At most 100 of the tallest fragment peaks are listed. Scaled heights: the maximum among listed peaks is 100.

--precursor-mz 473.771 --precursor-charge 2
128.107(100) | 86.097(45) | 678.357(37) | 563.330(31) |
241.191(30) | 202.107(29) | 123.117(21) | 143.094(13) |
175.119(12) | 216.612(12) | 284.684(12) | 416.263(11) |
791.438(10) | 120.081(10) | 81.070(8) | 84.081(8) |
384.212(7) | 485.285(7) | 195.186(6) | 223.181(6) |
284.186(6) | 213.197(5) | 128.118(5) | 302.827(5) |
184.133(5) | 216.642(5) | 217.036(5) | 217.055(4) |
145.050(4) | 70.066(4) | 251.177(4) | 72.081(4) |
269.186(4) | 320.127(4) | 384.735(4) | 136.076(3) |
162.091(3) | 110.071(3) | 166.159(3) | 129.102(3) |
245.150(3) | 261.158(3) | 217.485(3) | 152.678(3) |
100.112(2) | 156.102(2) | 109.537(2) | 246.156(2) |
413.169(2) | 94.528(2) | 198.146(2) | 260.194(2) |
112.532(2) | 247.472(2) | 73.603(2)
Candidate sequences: {"(+42.01)-LIDFGLAR": 0.65, "(+42.01)-ILDFGLAR": 0.25}
These differ only by I and L, which have the same mass.
Fragment annotation under the best match:
86.097: imm(L/I)
120.081: imm(F)
128.107: a1
156.102: b1
175.119: y1
241.191: a2
246.156: y2
251.177: b2-18
269.186: b2
320.127: internal-DFG
384.212: b3
416.263: y4
563.330: y5
678.357: y6
791.438: y7

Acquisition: The material is from Mus musculus. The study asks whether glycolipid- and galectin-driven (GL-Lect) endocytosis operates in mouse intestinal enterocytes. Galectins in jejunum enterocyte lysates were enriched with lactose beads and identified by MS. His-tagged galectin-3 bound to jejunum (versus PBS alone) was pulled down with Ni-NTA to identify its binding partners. Experimental condition: strain: C57BL/6; material: jejunum enterocytes. Peptides were produced with trypsin as the protease. Precursors were fragmented using HCD.